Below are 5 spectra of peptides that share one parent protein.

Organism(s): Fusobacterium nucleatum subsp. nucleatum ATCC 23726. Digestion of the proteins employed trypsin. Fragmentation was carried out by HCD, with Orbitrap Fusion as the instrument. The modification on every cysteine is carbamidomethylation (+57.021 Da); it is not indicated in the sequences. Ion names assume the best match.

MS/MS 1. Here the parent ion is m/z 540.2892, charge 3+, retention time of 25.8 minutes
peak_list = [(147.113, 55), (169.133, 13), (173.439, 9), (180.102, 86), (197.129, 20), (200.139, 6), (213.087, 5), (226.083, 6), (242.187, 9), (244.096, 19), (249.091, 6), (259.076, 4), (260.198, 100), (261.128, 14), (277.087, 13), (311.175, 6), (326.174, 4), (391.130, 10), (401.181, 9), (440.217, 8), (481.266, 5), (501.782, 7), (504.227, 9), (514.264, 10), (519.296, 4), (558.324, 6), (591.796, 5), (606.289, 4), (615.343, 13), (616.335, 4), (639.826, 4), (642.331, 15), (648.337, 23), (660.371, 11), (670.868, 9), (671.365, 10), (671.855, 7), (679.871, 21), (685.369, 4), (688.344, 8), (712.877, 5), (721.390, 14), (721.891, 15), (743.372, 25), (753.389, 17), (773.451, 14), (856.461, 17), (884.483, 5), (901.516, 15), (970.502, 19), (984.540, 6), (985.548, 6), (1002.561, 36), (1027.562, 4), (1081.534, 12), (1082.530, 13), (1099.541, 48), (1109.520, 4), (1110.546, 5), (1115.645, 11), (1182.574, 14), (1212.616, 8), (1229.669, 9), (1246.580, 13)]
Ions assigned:
y1	147.113
y2	260.198
y5	660.371
y6	773.451
y7	901.516
y8	1002.561
y8²⁺	501.782
y9	1115.645
y9²⁺	558.324
y10	1229.669
y10²⁺	615.343
y11²⁺	679.871
y12²⁺	753.389
b2	261.128
y2-H2O	242.187
y7-NH3	884.483
y8-H2O	984.540
y8-NH3	985.548
y11-H2O²⁺	670.868
y11-NH3²⁺	671.365
y12-CH4SO²⁺	721.390
b2-CH4SO	197.129
b3-CH4SO	326.174
b4-CH4SO	440.217
M[Oxidation]EN internal	391.130
RED internal	401.181
IRED internal	514.264
y12-CH4SO²⁺ M+1	721.891
First choice: IM[Oxidation]ENLTQIREDIK (prob. 0.99)

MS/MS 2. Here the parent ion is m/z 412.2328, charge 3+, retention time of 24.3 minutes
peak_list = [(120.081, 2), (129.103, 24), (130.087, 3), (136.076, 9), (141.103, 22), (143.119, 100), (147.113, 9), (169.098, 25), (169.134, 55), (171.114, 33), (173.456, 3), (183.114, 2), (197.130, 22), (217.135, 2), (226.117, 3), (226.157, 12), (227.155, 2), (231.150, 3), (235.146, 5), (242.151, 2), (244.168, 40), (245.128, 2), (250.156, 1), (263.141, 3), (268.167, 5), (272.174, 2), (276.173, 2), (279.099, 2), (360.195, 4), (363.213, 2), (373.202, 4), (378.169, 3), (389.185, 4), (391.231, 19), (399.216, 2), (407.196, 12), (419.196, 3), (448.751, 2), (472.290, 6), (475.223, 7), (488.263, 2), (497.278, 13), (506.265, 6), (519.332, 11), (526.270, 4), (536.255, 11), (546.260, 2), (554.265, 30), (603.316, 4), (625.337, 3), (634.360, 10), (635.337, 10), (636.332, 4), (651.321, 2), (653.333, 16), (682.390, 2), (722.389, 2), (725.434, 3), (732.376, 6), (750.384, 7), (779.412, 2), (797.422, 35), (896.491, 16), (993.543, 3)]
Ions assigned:
y1	147.113
y2	244.168
y3	391.231
y4	519.332
y5	634.360
y6	797.422
y6²⁺	399.216
y7	896.491
y7²⁺	448.751
y8	993.543
y8²⁺	497.278
b2	171.114
b3	242.151
y1-H2O	129.103
y1-NH3	130.087
y2-H2O	226.157
y6-H2O	779.412
a2	143.119
AP-CO internal	141.103
AP internal	169.098
PV-CO internal	169.134
PV internal	197.130
FP-CO internal	217.135
VY-CO internal	235.146
FP internal	245.128
VY internal	263.141
VAP internal	268.167
KF internal	276.173
YD internal	279.099
PVY internal	360.195
VYD internal	378.169
YDK internal	407.196
PVYD internal	475.223
VYDK internal	506.265
YDKF internal	554.265
PVYDK internal	603.316
PVYDKF internal	750.384
immonium F	120.081
immonium Y	136.076
First choice: AVAPVYDKFPK (prob. 0.99)

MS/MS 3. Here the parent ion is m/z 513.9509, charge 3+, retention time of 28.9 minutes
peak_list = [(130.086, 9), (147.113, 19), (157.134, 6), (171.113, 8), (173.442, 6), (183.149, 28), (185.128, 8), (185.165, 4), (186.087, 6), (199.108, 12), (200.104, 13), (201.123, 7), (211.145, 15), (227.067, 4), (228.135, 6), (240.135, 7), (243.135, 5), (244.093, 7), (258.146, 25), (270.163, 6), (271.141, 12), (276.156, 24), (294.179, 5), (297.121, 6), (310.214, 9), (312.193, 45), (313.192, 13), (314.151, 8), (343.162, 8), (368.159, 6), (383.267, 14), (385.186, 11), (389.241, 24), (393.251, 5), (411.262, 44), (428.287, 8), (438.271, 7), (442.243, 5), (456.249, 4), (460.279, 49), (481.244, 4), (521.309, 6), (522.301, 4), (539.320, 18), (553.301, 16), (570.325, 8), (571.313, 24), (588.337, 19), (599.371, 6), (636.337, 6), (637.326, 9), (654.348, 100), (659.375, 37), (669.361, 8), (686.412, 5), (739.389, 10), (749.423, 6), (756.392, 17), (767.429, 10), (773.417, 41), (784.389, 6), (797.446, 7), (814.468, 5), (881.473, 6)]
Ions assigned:
y1	147.113
y2	276.156
y3	389.241
y4	460.279
y5	588.337
y6	659.375
y7	773.417
b2	199.108
b3	312.193
b4	411.262
b5	539.320
b6	654.348
b7	767.429
b8	881.473
y1-NH3	130.086
y2-H2O	258.146
y5-H2O	570.325
y5-NH3	571.313
y7-NH3	756.392
b3-H2O	294.179
b4-H2O	393.251
b5-H2O	521.309
b6-H2O	636.337
b6-NH3	637.326
b7-H2O	749.423
a2	171.113
a4	383.267
AL-CO internal	157.134
PL-CO internal	183.149
AL internal	185.128
NA internal	186.087
AQ internal	200.104
PL internal	211.145
VQ internal	228.135
LE internal	243.135
QD internal	244.093
AQA internal	271.141
PLV internal	310.214
VQD internal	343.162
NAQA internal	385.186
PLVQ internal	438.271
LVQD internal	456.249
PLVQD internal	553.301
First choice: TPLVQDLNAQALEK (prob. 0.98)

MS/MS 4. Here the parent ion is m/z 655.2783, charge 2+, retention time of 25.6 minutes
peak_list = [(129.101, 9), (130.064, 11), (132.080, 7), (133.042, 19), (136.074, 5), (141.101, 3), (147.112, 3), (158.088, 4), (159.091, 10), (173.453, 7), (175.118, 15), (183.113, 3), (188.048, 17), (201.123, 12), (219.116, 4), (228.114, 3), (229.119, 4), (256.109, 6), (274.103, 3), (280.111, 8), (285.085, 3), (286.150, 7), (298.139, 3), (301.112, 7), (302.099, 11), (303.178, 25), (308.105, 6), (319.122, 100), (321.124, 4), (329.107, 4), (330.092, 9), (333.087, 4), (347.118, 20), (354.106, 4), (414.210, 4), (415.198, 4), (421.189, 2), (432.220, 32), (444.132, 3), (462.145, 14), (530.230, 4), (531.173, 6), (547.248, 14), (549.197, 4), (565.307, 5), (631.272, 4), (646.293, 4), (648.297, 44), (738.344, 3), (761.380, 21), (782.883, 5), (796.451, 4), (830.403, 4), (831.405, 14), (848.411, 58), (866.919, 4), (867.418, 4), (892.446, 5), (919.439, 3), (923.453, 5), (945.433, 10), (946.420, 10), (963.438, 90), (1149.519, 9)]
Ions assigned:
y1	175.118
y2	303.178
y3	432.220
y4	547.248
y5	648.297
y6	761.380
y7	848.411
y8	963.438
y9	1149.519
b2	347.118
b3	462.145
y2-NH3	286.150
y3-H2O	414.210
y3-NH3	415.198
y5-NH3	631.272
y7-H2O	830.403
y8-H2O	945.433
y8-NH3	946.420
b2-H2O	329.107
b3-H2O	444.132
a1	133.042
a2	319.122
SL-H2O internal	183.113
SL internal	201.123
immonium W	159.091
First choice: CWDSLTDEQR (prob. 0.99)

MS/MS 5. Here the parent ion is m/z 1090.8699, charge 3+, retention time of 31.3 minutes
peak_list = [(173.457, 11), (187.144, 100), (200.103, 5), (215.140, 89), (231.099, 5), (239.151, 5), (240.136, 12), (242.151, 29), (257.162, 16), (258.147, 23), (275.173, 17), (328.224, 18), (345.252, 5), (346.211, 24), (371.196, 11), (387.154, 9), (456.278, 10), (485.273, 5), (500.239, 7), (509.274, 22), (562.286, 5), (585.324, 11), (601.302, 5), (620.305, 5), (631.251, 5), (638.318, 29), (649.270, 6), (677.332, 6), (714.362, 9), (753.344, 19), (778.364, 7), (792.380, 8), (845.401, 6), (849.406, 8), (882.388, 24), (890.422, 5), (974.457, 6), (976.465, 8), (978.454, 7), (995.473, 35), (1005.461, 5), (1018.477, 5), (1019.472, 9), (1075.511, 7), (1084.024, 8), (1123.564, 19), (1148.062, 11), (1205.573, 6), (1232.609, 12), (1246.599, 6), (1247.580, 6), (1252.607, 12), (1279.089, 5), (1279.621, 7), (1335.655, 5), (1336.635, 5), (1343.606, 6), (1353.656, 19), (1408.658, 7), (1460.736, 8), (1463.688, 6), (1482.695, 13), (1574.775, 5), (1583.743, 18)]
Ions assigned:
y2	275.173
y3	346.211
y4	509.274
y5	638.318
y6	753.344
y7	882.388
y8	995.473
y9	1123.564
y9²⁺	562.286
y10	1252.607
y11	1353.656
y11²⁺	677.332
y12	1482.695
y13	1583.743
y13²⁺	792.380
y19²⁺	1084.024
y20²⁺	1148.062
y21²⁺	1205.573
b2	215.140
b3	328.224
b4	456.278
b5	585.324
b6	714.362
b8	976.465
b11	1232.609
b13	1460.736
b14	1574.775
y2-H2O	257.162
y2-NH3	258.147
y5-H2O	620.305
y8-NH3	978.454
y11-H2O	1335.655
y11-NH3	1336.635
y19-NH3²⁺	1075.511
y25-NH3²⁺	1463.688
a2	187.144
AQ internal	200.103
TE internal	231.099
IQ internal	242.151
IQE internal	371.196
QEE internal	387.154
IQEE internal	500.239
First choice: TIIQEEFDKGALDNLTETEKLEDEYAQK (prob. 0.99)

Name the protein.
Bacterial extracellular solute-binding protein, family 7 (HMPREF0397_0438, D5RB53).

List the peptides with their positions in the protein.
TPLVQDLNAQALEK (135-148), CWDSLTDEQR (257-266), TIIQEEFDKGALDNLTETEKLEDEYAQK (267-294), AVAPVYDKFPK (313-323), IMENLTQIREDIK (332-344).

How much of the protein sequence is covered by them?
Covered residues: 76/347 (22%).